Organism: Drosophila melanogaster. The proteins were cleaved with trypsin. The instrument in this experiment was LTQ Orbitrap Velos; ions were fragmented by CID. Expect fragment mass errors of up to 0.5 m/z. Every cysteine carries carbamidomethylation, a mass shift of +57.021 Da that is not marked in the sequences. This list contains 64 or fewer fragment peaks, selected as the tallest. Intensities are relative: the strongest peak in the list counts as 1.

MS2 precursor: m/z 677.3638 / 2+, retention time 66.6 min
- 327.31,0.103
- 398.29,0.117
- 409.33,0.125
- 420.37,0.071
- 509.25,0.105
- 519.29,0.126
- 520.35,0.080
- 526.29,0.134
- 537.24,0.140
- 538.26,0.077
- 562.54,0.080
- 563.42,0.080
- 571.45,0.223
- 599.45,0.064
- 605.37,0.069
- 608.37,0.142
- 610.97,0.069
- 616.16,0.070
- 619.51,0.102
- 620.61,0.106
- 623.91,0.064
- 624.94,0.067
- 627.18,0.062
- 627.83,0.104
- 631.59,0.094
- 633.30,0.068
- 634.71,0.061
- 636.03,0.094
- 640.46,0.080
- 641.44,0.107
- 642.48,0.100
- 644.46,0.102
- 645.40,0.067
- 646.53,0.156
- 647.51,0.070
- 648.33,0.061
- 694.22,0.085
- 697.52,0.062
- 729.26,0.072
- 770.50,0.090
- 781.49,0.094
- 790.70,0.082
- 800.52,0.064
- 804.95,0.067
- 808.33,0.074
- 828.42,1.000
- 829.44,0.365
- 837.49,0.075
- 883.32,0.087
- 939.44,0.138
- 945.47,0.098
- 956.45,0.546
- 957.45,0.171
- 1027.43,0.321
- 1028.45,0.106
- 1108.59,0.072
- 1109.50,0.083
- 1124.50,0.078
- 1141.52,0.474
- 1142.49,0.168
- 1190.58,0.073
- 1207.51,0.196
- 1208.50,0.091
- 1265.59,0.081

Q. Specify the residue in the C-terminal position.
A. K, lysine.

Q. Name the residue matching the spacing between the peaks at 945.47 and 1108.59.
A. Gap: 163.12 | Match: tyrosine (Y) | Residue mass: 163.06

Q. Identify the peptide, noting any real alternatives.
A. VLNAQYGAQYVK
Estimated confidence: confident

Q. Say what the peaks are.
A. {"327.31": "b3", "398.29": "b4", "409.33": "y3", "509.25": "b5-NH3", "519.29": "y4-H2O", "526.29": "b5", "537.24": "y4", "571.45": "y10 2+", "608.37": "y5", "627.83": "y11 2+", "729.26": "b7-NH3", "800.52": "b8-NH3", "828.42": "y7", "829.44": "y7 isotope", "939.44": "y8-NH3", "945.47": "b9", "956.45": "y8", "957.45": "y8 isotope", "1027.43": "y9", "1028.45": "y9 isotope", "1108.59": "b10", "1124.50": "y10-NH3", "1141.52": "y10", "1142.49": "y10 isotope", "1190.58": "b11-NH3", "1207.51": "b11", "1208.50": "b11 isotope"}

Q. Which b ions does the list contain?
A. b3, b4, b5, b9, b10 and b11.

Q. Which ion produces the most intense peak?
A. The ion y7 accounts for m/z 828.42: the last 7 residues (YGAQYVK), charge 1+.

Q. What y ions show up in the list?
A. y3, y4, y5, y7, y8, y9, y10 and y11.

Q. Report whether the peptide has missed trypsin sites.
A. There are none.